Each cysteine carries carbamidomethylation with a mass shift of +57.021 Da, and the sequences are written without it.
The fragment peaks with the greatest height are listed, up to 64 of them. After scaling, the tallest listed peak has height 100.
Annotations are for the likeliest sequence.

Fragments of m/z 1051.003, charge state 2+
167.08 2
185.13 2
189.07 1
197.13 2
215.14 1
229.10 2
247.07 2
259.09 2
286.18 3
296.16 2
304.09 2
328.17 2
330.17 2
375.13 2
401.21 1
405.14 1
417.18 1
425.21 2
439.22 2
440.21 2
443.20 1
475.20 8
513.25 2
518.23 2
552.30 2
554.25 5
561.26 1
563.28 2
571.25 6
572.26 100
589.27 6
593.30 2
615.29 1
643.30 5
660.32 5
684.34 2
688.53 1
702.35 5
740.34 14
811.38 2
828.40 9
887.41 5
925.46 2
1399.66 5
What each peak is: 475.20 = y4, 572.26 = y5, 643.30 = y6, 740.34 = y7, 887.41 = y8, 1399.66 = y13, 189.07 = b2, 304.09 = b3, 405.14 = b4, 518.23 = b5, 589.27 = b6, 702.35 = b7, 259.09 = y2-H2O, 554.25 = y5-H2O, 571.25 = b6-H2O, 684.34 = b7-H2O, 185.13 = internal-LA, 197.13 = internal-TL-H2O, 215.14 = internal-TL, 229.10 = internal-PM, 247.07 = internal-MD, 286.18 = internal-TLA, 296.16 = internal-PPT, 328.17 = internal-PMV, 330.17 = internal-DTL, 425.21 = internal-PPTE, 593.30 = internal-PAPPTE, 660.32 = internal-PMVANF
ID: GMDTLALPMVANFPAPPTEE (0.99)
Mods: none; Chemical formula: C93H145N21O30S2; Theoretical neutral mass: 2099.9908 Da; Share of listed intensity explained: 85%; Bond coverage: 11 of 19; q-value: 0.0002; Taxon: Caulobacter vibrioides; Observed mass: 2099.991 Da

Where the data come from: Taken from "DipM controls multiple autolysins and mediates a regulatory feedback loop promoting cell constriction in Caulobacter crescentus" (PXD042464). The sample is from Caulobacter vibrioides. Conditions of this sample: strain: NA1000 derivative; material: cells; extract: anti-FLAG co-immunoprecipitation after formaldehyde crosslinking. The proteins had been digested by trypsin. The measurements used Q Exactive Plus as the mass spectrometer and HCD for fragmentation.